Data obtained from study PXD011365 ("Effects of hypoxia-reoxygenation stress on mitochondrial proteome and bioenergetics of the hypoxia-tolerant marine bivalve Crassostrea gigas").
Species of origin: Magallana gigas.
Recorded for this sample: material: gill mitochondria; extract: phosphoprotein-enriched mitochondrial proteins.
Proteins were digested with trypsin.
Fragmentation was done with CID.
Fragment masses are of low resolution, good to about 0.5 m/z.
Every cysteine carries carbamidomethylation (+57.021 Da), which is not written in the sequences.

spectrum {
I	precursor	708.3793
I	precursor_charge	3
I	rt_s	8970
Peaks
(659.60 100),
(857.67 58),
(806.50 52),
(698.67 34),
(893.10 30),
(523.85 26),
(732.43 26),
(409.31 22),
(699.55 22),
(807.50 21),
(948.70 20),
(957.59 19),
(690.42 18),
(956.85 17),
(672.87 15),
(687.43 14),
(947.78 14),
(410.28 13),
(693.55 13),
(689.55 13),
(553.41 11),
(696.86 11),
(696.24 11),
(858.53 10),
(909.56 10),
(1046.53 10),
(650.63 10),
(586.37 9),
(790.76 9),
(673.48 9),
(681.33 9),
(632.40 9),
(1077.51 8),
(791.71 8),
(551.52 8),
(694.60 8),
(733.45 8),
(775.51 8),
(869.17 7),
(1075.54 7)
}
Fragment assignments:
ion	m/z
y3	409.31
y6	732.43
y9	1046.53
y9^2+	523.85
y12^2+	659.60
y15^2+	857.67
y16^2+	893.10
b6	693.55
b7	806.50
b10	1077.51
b13^2+	696.24
b13-H2O^2+	687.43
b6 isotope	694.60
y6 isotope	733.45
b7 isotope	807.50
Suggested sequence: PIQAPWLPSSPGCPLLPHR, probable
Elemental formula: C98H151N27O24S; Calculated monoisotopic mass: 2122.1146 Da; Precursor error: +0.7 ppm; Matched intensity: 56%; Backbone bonds with an ion: 7 of 18; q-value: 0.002; Protein match: Saccharopine dehydrogenase (NAD(+), L-glutamate-forming) (A0A8W8LL21); Taxon: Magallana gigas; Precursor neutral mass: 2122.116 Da; Order not fixed by the main ion series: P1-Q3, P5-W6, P8-S10, P11-C13, P14-L16, P17-R19